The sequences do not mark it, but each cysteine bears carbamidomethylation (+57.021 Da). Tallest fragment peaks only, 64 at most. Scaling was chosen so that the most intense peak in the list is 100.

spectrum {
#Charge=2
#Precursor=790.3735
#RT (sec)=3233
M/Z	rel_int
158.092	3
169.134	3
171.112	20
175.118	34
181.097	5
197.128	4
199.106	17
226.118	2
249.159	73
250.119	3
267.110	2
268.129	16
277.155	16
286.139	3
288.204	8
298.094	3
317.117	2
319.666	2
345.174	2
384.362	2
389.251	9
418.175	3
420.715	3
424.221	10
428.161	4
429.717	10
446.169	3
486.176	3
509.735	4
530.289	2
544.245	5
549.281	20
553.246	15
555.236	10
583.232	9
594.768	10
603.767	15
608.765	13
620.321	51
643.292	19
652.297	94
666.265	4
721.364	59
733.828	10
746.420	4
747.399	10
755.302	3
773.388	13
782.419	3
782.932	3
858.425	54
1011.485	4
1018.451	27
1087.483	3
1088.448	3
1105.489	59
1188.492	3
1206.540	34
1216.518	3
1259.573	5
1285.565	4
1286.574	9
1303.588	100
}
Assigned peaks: 1303.59 -> y11 | 652.30 -> y11²⁺ | 249.16 -> a2 | 1105.49 -> y9 | 721.36 -> y6 | 858.43 -> y7 | 620.32 -> y5 | 1206.54 -> y10 | 175.12 -> y1 | 1018.45 -> y8 | 171.11 -> int PT-CO | 549.28 -> y4 | 643.29 -> y11-H2O²⁺ | 199.11 -> int PT | 268.13 -> int PTS-H2O | 277.16 -> b2 | 553.25 -> y9²⁺ | 603.77 -> y10²⁺ | 594.77 -> y10-H2O²⁺ | 733.83 -> y12²⁺ | 429.72 -> y7²⁺ | 1286.57 -> y11-NH3 | 583.23 -> int PTSCH | 389.25 -> y3 | 288.20 -> y2 | 181.10 -> int PT-H2O | 544.25 -> y9-H2O²⁺ | 1285.57 -> y11-H2O | 509.74 -> y8²⁺ | 1087.48 -> y9-H2O | 286.14 -> int PTS | 420.72 -> y7-H2O²⁺ | 1088.45 -> y9-NH3 | 158.09 -> y1-NH3 | 446.17 -> int PTSC | 486.18 -> int TSCH
Possible peptides: {"LYPTSCHTACTLR": "very high, 99%"}
Chemical formula: C66H106N20O21S2 | Calculated mass: 1578.7283 Da | Intensity explained: 87% | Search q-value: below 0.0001 | Protein match: Lactadherin (MFGE8, Q08431) | Protein positions: 207-219 | Measured neutral mass: 1578.732 Da | Stretches of unproven order: none

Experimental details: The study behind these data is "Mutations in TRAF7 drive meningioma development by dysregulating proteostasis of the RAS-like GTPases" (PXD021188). Derived from Homo sapiens. Experimental condition: material: primary meningeal cells; extract: tryptic digest, total proteome. The protein sample was treated with trypsin for digestion. For these measurements the instrument was Q Exactive HF.